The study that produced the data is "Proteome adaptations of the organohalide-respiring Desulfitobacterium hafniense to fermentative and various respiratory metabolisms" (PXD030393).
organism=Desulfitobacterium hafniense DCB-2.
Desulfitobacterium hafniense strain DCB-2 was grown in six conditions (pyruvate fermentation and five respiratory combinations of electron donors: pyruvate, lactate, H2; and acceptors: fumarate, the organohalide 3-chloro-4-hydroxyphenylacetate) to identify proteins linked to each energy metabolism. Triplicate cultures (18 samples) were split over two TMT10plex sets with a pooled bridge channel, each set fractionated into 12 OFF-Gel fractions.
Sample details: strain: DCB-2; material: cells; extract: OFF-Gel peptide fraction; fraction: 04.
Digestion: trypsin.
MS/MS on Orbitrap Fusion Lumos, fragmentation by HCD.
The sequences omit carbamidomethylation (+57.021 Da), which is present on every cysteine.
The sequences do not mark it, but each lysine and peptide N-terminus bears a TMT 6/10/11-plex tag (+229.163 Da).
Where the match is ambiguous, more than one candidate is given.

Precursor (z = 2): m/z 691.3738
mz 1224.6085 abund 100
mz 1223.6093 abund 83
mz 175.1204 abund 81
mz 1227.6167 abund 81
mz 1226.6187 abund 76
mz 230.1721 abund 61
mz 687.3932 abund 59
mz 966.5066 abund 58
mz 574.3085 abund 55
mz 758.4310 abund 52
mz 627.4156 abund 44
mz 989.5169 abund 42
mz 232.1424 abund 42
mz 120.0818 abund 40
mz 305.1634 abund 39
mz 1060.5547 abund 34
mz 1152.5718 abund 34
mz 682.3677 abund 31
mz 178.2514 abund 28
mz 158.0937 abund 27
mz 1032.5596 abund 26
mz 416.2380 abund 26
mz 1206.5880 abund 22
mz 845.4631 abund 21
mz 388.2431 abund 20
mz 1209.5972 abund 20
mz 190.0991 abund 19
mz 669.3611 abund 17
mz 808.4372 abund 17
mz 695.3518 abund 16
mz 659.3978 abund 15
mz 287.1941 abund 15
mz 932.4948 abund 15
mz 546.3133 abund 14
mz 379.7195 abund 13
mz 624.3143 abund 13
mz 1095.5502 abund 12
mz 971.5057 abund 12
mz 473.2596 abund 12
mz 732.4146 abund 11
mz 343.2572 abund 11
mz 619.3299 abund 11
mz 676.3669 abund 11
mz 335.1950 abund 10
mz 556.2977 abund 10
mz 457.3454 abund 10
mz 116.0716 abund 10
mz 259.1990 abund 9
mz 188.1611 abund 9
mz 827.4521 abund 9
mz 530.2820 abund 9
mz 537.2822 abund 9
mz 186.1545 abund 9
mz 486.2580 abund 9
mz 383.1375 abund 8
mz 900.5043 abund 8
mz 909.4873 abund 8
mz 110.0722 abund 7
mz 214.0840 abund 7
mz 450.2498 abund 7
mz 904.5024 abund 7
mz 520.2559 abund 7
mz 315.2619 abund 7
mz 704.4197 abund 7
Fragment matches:
* 120.0818 = F immonium
* 158.0937 = y1-NH3
* 175.1204 = y1
* 230.1721 = tag ion
* 259.1990 = a1
* 287.1941 = b1
* 305.1634 = y2-NH3
* 388.2431 = a2
* 416.2380 = b2
* 450.2498 = y4
* 473.2596 = b3
* 520.2559 = y5-NH3
* 537.2822 = y5
* 546.3133 = a4
* 556.2977 = b4-H2O
* 574.3085 = b4
* 624.3143 = y6
* 659.3978 = a5
* 682.3677 = prec-H2O++
* 687.3932 = b5
* 695.3518 = y7
* 758.4310 = b6
* 808.4372 = y8
* 827.4521 = b7-H2O
* 845.4631 = b7
* 904.5024 = a8
* 909.4873 = y9
* 932.4948 = b8
* 966.5066 = y10
* 971.5057 = b9-H2O
* 989.5169 = b9
* 1032.5596 = a10
* 1060.5547 = b10
* 1095.5502 = y11
Likeliest peptide: GEGTLASSGAFR, 0.99
Cleavages seen: 11 of 11
Organism: Desulfitobacterium hafniense
Measured neutral mass: 1380.733 Da
Order taken from the database: none